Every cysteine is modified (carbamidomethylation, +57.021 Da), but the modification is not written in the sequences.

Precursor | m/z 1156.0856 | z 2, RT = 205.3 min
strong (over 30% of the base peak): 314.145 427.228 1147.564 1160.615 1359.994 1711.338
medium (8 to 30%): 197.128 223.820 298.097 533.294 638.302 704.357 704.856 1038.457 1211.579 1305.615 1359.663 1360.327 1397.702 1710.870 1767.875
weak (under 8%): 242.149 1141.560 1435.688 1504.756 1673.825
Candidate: HCLLNGLDDIGLTLQDSDAIK (good, 90%)
Calculated mass: 2310.1526 Da
Backbone bonds with an ion: 5 of 20
Taxon: Pseudomonas putida
Neutral mass: 2310.157 Da
Fragment ions:
y5 533.294
y11 1160.615
b2 298.097
b5 638.302
b9 1038.457
precursor-NH3^2 1147.564

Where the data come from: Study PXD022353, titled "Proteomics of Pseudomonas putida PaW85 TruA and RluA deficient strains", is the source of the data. The sample was obtained from Pseudomonas putida KT2440. Experimental condition: strain: PaW85 (KT2440 isogenic); material: whole cells; genotype: truA deletion; medium: M9 glucose + casamino acids; time: mid-log phase. enzyme=trypsin. Tandem mass spectra were obtained on LTQ Orbitrap XL.